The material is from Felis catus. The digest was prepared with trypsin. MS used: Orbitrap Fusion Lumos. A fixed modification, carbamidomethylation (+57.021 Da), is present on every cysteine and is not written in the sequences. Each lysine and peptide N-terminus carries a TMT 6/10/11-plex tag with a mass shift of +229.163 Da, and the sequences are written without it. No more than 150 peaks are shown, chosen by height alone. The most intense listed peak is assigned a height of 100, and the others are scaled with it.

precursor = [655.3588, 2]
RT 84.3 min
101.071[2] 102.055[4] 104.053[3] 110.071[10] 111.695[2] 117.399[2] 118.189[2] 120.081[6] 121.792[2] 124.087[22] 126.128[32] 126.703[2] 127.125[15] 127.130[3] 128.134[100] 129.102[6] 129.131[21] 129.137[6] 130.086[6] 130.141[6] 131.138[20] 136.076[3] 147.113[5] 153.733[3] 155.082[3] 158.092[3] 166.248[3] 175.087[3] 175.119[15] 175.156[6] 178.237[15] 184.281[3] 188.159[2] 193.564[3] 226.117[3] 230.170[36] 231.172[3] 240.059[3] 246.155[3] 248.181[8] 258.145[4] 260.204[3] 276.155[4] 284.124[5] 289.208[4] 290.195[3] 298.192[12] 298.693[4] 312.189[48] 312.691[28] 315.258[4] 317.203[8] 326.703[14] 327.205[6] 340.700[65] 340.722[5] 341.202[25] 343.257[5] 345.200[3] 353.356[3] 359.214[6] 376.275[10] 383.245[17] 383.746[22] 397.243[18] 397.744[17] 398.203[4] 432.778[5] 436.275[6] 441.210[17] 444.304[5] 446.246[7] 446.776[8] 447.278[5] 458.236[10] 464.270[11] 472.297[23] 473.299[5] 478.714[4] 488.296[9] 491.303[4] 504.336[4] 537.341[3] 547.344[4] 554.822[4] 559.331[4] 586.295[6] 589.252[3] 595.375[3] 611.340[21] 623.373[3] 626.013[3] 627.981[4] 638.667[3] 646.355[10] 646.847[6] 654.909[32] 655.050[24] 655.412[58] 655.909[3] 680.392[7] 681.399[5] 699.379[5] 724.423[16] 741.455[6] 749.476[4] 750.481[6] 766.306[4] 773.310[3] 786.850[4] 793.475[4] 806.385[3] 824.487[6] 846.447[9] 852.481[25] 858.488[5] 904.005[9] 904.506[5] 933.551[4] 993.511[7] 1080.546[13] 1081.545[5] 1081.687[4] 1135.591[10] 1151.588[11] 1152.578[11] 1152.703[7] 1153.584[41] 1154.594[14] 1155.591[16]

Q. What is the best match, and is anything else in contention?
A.
1. SFFLQPGER	0.99

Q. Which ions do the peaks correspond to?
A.
y1 +R: 175.119
y4 +PGE: 458.236
y5 +Q: 586.295
y6 +L: 699.379
y7 +F: 846.447
y8 +F: 993.511
b1 +S: 317.203
b2 +F: 464.270
b3 +F: 611.340
b4 +L: 724.423
b5 +Q: 852.481
b8 +PGE: 1135.591
y1-NH3: 158.092
y4-NH3: 441.210
a1: 289.208
a2: 436.275
a5: 824.487
precursor-H2O++: 646.355
precursor-NH3++: 646.847
int PGE: 284.124
immonium Q: 101.071
immonium E: 102.055
immonium F: 120.081
tag ion: 230.170
tag reporter: 126.128
tag reporter: 127.125
tag reporter: 127.130
tag reporter: 128.134
tag reporter: 129.131
tag reporter: 129.137
tag reporter: 130.141
tag reporter: 131.138
tag ion iso1: 231.172

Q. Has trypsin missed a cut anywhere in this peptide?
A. No site was missed.

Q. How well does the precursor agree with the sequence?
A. The error is +0.1 ppm, given a calculated m/z of 655.3587.

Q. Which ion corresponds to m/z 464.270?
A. That's b2 at m/z 464.270, in other words the first 2 residues (SF), charge 1+.